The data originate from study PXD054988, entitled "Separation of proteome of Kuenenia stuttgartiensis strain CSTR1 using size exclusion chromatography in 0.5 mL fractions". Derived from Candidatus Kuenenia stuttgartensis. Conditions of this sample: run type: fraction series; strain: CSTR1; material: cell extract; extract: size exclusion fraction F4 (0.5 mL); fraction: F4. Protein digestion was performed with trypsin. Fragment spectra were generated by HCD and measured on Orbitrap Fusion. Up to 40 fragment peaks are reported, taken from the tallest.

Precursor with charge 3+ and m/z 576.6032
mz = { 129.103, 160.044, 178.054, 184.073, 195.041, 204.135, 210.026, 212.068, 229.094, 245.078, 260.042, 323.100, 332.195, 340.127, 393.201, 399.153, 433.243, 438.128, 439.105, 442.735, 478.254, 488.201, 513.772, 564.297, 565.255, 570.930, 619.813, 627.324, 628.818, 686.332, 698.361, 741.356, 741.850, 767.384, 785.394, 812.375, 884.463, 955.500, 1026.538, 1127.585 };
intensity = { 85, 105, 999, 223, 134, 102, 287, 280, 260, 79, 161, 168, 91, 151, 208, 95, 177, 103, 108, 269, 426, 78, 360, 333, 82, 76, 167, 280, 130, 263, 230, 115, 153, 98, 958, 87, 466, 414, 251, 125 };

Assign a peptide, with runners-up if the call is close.
NNQDETAAVSAH[Carbamidomethyl]TGAGK
Estimated probability: 90%

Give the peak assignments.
{"129.103": "y1-H2O", "204.135": "y2", "212.068": "b2-NH3", "229.094": "b2", "245.078": "DE internal", "332.195": "y4", "340.127": "b3-NH3", "393.201": "y8(2+)", "433.243": "y5", "442.735": "y9(2+)", "478.254": "y10(2+)", "513.772": "y11(2+)", "564.297": "y12(2+)", "570.930": "parent-NH3(3+)", "619.813": "y13-H2O(2+)", "627.324": "y6", "628.818": "y13(2+)", "686.332": "y14(2+)", "698.361": "y7", "741.356": "y15-H2O(2+)", "741.850": "y15-NH3(2+)", "767.384": "y8-H2O", "785.394": "y8", "884.463": "y9", "955.500": "y10", "1026.538": "y11", "1127.585": "y12"}

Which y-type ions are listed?
y2, y4, y5, y6, y7, y8, y9, y10, y11, y12, y13 and y14.

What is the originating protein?
Putative outer membrane protein (OMP) (KSMBR1_1628, Q1PZX1, Kuenenia stuttgartiensis), residues 327 to 343 (shared; other genes: 1).

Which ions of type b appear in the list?
b2.